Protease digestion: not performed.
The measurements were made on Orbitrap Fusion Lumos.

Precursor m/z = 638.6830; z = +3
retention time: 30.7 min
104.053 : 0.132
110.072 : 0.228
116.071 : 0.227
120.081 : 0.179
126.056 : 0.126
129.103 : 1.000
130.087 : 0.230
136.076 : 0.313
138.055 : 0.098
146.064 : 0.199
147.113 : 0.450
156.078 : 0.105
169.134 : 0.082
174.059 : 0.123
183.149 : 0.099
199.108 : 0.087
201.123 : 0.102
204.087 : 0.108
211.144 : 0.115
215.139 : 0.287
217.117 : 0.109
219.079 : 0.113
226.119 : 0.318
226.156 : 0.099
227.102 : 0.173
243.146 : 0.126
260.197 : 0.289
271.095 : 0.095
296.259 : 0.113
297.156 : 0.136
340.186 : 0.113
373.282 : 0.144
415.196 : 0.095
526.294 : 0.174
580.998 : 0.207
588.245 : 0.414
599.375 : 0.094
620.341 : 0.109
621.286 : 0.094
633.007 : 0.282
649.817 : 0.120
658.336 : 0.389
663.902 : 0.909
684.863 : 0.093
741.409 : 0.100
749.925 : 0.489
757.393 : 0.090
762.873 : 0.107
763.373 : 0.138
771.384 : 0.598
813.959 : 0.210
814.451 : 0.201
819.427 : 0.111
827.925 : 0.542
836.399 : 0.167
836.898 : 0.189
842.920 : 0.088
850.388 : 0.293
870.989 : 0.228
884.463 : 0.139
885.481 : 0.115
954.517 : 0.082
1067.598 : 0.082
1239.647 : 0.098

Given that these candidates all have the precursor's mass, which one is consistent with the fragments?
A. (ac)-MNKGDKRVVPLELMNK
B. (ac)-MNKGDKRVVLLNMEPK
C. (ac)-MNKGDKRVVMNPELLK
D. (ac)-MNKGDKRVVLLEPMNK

(C)
How many b and y ions does each candidate match? 8 for A, 8 for B, 13 for C and 8 for D.

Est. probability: 99%
Explained peaks: {"immonium M": 104.053, "y1-H2O": 129.103, "y1-NH3": 130.087, "a1": 146.064, "y1": 147.113, "b1": 174.059, "int. PE-CO": 199.108, "int. PE": 227.102, "int. NK": 243.146, "y2": 260.197, "int. PEL": 340.186, "y3": 373.282, "int. NKGD": 415.196, "y15 3+": 580.998, "b5": 588.245, "y5": 599.375, "prec-NH3 3+": 633.007, "b11-NH3 2+": 649.817, "b11 2+": 658.336, "y11 2+": 663.902, "y13-NH3 2+": 741.409, "y13 2+": 749.925, "b13-NH3 2+": 762.873, "b13-NH3 2+ M+1": 763.373, "b13 2+": 771.384, "b14 2+": 827.925, "y15 2+": 870.989, "b15 2+": 884.463}